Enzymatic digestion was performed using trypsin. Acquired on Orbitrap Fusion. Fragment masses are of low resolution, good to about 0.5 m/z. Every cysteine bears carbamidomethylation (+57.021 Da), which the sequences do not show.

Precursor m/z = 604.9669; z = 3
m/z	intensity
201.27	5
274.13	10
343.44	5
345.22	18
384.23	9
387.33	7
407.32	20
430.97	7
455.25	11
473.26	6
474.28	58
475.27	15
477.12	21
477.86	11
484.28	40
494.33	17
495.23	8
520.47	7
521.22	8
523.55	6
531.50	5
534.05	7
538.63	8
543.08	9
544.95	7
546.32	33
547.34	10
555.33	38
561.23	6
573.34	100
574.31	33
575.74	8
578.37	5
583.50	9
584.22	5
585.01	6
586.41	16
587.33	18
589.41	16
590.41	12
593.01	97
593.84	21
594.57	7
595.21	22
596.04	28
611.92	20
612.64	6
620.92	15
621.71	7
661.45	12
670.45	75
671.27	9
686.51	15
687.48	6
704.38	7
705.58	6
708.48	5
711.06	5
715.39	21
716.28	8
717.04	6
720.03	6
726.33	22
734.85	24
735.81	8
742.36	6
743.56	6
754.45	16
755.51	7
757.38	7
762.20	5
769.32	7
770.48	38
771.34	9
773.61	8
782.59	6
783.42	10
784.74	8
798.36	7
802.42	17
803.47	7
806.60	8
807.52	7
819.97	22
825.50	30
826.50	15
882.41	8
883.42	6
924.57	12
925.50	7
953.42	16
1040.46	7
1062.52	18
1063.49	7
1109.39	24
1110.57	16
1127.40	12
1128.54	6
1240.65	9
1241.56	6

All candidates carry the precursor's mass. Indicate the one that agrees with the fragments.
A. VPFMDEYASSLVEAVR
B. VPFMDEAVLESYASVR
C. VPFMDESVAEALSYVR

Option A.

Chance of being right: 99%
Ions assigned: 274.13 [y2], 345.22 [y3], 387.33 [y7 2+], 430.97 [y8 2+], 474.28 [y4], 477.12 [b8 2+], 521.22 [b9 2+], 555.33 [b10-H2O 2+ or y5-H2O], 573.34 [y5], 574.31 [y5 iso1], 620.92 [b11 2+], 686.51 [y6], 687.48 [y6 iso1], 734.85 [b13 2+], 770.48 [b14 2+], 773.61 [y7], 819.97 [b15 2+], 882.41 [b7], 953.42 [b8], 1040.46 [b9], 1127.40 [b10], 1128.54 [b10 iso1], 1240.65 [b11], 1241.56 [b11 iso1]